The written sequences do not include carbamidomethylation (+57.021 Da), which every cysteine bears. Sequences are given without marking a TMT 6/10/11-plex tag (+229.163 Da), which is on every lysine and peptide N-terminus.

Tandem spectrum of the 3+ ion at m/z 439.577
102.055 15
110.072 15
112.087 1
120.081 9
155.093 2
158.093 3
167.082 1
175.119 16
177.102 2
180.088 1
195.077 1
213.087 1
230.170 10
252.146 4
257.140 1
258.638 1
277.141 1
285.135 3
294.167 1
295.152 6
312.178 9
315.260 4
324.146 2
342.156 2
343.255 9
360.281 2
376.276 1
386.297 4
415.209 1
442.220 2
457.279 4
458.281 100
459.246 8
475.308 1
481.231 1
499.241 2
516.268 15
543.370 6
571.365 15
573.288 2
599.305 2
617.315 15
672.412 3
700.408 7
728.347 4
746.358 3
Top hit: LDIETGFHR
Match probability: 99%
Modifications: only the fixed ones | Molecular formula: C56[13C]4H94N15[15N]O17 | Intensity explained: 90% | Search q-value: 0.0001 | Protein's organism: Homo sapiens | Residues whose order the peaks leave open: none
Peak labels: y1 at 175.119, y2 at 312.178, y3 at 459.246, y4 at 516.268, y4^2 at 258.638, y5 at 617.315, y6 at 746.358, b1 at 343.255, b2 at 458.281, b3 at 571.365, b4 at 700.408, y1-17 at 158.093, y2-18 at 294.167, y2-17 at 295.152, y3-17 at 442.220, y4-17 at 499.241, y5-18 at 599.305, y6-18 at 728.347, a1 at 315.260, a3 at 543.370, a4 at 672.412, FH-28 internal at 257.140, FH internal at 285.135, GFH internal at 342.156, immonium E at 102.055, immonium H at 110.072, immonium R-17 at 112.087, immonium F at 120.081, intact tag at 230.170

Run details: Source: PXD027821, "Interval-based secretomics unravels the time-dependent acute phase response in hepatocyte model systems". The sample was obtained from Homo sapiens. Recorded for this sample: material: secretome (cell culture supernatant). Cleaved with trypsin. MS/MS acquired on Q Exactive.